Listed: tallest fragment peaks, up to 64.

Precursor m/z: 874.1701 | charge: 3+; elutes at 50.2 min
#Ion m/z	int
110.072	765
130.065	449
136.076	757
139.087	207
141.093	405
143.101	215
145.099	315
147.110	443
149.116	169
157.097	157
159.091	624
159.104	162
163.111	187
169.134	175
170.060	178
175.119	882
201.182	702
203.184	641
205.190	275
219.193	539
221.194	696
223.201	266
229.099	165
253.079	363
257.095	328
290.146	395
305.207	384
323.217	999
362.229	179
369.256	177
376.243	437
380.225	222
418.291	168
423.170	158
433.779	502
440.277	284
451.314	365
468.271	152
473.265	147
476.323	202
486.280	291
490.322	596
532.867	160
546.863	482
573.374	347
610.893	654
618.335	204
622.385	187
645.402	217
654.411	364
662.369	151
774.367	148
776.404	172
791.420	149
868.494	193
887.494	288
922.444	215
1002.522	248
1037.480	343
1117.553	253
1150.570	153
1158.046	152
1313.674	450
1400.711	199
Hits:
1. [iTRAQ8plex]-K[iTRAQ8plex]ELLQSPVDDAQDILATR: 99%
PTMs: an iTRAQ 8-plex tag on the N-terminus and an iTRAQ 8-plex tag on K1 | Formula: C100[13C]14H194N30[15N]2O37 | Error: +7.3 ppm | Matched intensity: 27% | Cleavages seen: 11 of 17 | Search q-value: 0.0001 | Protein: Protein transport protein SEC23 (C7M84_020707, A0A3R7SHH5) | Position in protein: 682-699 | Organism: Penaeus vannamei | Measured neutral mass: 2619.488 Da | Peptide ends: one end was not made by the enzyme
Assignments:
m/z 175.119: y1+
m/z 610.893: b5++
m/z 490.322: b3++
m/z 433.779: b2++
m/z 546.863: b4++
m/z 1313.674: y12+
m/z 654.411: b6++
m/z 573.374: y5+
m/z 887.494: y8+
m/z 1117.553: y10+
m/z 1002.522: y9+
m/z 645.402: b6-H2O++
m/z 1400.711: y13+
m/z 868.494: precursor-NH3+++
m/z 369.256: b1++

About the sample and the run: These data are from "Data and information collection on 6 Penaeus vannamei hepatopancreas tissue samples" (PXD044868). Source organism: Penaeus vannamei. Sample conditions: material: hepatopancreas; treatment: white spot syndrome virus infection; time: 12 h post infection. Peptides were produced with trypsin as the protease. Tandem mass spectra were obtained on Q Exactive HF.